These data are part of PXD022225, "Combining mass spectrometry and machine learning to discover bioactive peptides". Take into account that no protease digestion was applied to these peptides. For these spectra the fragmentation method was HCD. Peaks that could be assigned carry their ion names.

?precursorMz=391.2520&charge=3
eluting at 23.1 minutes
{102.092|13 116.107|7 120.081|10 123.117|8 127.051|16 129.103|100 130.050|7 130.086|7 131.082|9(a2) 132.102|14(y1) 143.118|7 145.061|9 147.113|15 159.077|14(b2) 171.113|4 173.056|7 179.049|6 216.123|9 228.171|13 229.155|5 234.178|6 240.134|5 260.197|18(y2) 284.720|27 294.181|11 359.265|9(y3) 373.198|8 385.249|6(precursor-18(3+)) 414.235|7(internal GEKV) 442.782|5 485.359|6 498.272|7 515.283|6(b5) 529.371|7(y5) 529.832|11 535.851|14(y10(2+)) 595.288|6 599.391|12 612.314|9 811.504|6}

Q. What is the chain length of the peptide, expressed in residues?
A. Its length is 11 residues.

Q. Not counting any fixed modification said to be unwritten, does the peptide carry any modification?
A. The answer is no.

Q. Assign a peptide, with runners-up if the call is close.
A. TGEKVKAVVKL
Match probability: 99%
Competing matches: none close

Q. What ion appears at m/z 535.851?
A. m/z 535.851, ion y10(2+), the last 10 residues (GEKVKAVVKL), charge 2+.

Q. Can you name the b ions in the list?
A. b2 and b5.